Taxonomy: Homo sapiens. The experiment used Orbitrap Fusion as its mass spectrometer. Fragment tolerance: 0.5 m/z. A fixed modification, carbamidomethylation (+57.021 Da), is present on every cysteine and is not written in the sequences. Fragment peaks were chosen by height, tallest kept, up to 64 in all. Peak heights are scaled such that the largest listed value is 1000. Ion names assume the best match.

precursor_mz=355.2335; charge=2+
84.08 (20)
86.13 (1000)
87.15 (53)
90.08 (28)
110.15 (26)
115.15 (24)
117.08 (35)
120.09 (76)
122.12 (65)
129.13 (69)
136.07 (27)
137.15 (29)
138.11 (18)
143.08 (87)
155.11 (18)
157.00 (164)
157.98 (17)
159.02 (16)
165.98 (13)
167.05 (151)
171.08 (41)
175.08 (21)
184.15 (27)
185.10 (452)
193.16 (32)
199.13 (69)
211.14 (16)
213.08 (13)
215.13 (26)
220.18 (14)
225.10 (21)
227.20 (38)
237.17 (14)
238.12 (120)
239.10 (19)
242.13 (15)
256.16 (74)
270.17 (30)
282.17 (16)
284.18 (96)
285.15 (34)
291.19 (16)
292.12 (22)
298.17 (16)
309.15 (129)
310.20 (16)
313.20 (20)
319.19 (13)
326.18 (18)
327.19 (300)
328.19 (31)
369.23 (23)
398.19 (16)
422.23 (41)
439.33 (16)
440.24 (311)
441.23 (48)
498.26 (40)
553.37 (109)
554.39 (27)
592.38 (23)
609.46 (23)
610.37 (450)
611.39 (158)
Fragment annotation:
- 185.10: y1 +R(+10.01)
- 256.16: y2 +A
- 327.19: y3 +A
- 440.24: y4 +I
- 553.37: y5 +L
- 610.37: y6 +G
- 157.00: b2 +VG
- 270.17: b3 +L
- 167.05: y1-H2O
- 238.12: y2-H2O
- 309.15: y3-H2O
- 422.23: y4-H2O
- 592.38: y6-H2O
- 129.13: a2
- 86.13: imm(L/I)
- 441.23: y4 13C
- 554.39: y5 13C
- 611.39: y6 13C
Peptide call: VGLIAAR(+10.01), 0.99
Mods: a heavy SILAC label on R7; Cleavages seen: 6 of 6; Organism: Homo sapiens